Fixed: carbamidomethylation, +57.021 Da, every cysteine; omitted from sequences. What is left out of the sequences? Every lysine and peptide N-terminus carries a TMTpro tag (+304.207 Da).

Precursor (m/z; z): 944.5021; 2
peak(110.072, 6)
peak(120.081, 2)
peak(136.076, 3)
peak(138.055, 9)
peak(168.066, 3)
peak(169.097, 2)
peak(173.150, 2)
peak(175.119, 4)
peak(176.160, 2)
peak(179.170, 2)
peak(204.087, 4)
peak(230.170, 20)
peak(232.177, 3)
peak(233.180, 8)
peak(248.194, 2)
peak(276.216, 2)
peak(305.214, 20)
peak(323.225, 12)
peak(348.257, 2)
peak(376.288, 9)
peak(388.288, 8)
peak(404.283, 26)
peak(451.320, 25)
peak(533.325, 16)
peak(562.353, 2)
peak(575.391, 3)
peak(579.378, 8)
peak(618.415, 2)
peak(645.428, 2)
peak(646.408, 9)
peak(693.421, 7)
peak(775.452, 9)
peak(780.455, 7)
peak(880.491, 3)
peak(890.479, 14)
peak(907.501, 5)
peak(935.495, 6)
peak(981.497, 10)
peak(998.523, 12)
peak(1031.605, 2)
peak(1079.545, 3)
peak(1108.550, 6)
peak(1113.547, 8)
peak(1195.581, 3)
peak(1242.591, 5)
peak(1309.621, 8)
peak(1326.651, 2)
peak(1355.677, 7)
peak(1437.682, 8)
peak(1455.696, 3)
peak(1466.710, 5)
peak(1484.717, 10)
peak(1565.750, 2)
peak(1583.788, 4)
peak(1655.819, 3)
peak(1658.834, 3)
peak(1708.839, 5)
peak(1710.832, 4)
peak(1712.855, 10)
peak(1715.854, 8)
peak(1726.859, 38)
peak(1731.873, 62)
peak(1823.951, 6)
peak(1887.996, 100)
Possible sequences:
  VELEDW[Dioxidation]SNQK [90%]
Mods: dioxidation on W6 | Elemental formula: C70[13C]14H132N16[15N]4O28 | Error: +1.3 ppm | From protein: Fibrinogen gamma chain (FGG, A0A9F3QUW8) | Order not fixed by the main ion series: none
Fragment annotation: tag ion 305.214, a1 376.288, b1 404.283, y1 451.320, b2 533.325, y2-NH3 562.353, y2 579.378, a3 618.415, b3 646.408, y3 693.421, b4 775.452, y4 780.455, b5 890.479, prec-H2O++ 935.495, y5-NH3 981.497, y5 998.523, b6 1108.550, y6 1113.547, b7 1195.581, y7 1242.591, b8 1309.621, y8 1355.677, b9 1437.682, y9-H2O 1466.710, y9 1484.717, prec 1887.996

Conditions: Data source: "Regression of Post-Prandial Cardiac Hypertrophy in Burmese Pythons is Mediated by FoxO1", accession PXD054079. Biological source: Python bivittatus. Experimental condition: material: heart ventricle tissue; mixed: pooled feeding timepoints (TMT multiplex). The proteins underwent trypsin digestion. Analysis was carried out on Q Exactive HF-X. Processing: isotope clusters collapsed and converted to charge 1; other peaks left as measured.